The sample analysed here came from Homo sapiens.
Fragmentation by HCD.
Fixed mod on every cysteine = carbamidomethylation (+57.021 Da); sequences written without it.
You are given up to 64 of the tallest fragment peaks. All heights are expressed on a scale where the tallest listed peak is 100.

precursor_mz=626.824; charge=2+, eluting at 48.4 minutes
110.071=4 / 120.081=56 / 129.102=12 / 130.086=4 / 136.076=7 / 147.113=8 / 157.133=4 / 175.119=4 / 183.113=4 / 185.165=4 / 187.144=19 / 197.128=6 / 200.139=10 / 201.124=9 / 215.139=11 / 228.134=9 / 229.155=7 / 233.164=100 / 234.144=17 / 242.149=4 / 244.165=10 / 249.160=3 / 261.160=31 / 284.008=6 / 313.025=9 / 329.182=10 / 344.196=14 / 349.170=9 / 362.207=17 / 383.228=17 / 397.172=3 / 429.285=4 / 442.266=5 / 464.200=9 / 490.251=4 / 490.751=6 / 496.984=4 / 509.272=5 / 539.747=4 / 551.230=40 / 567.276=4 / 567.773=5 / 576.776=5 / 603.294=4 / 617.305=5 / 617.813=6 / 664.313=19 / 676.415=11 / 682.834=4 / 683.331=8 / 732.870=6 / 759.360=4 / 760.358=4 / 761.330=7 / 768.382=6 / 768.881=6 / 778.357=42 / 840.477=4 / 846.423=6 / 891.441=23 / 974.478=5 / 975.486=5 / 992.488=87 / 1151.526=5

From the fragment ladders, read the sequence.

With a charge of 2+, the precursor at m/z 626.824 amounts to 1251.633 Da as a neutral molecule.

y ladder, read from the C-terminal end, beginning with water plus a proton (19.018):
y1 147.113: +128.095 = K
y2 234.144: +87.031 = S
y3 349.170: +115.026 = D
y4 464.200: +115.030 = D
y5 551.230: +87.030 = S
y6 664.313: +113.083 = L/I
y7 778.357: +114.044 = N
y8 891.441: +113.084 = L/I
y9 992.488: +101.047 = T
Last y ion to whole peptide (MH+): 260.15 = perhaps F + L/I (order unknown)

b ladder, read from the N-terminal end, beginning with a proton (1.007):
b2 261.160: +260.153 = perhaps F + L/I (order unknown)
b3 362.207: +101.047 = T

Putting the steps together: {260.153}TLNLSDDSK. This is not a full sequence. Mass does not tell L from I, so L stands for either.

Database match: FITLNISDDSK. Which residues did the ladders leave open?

- FI: calculated 260.152, observed 260.153
Whole peptide: calculated 1251.635 Da, measured 1251.633.

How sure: 99%
Fragment annotation: Imm-F 120.081, y1-H2O+ 129.102, y1-NH3+ 130.086, y1+ 147.113, internal IS-H2O 183.113, internal IT-CO 187.144, internal IT-H2O 197.128, internal LN-CO 200.139, internal IS 201.124, internal IT 215.139, internal LN 228.134, a2+ 233.164, y2+ 234.144, b2+ 261.160, internal TLN 329.182, b3-H2O+ 344.196, y3+ 349.170, b3+ 362.207, internal ITLN 442.266, y4+ 464.200, y5+ 551.230, parent-H2O++ 617.813, y6+ 664.313, y7-NH3+ 761.330, y7+ 778.357, y8+ 891.441, y9-H2O+ 974.478, y9-H2O+ M+1 975.486, y9+ 992.488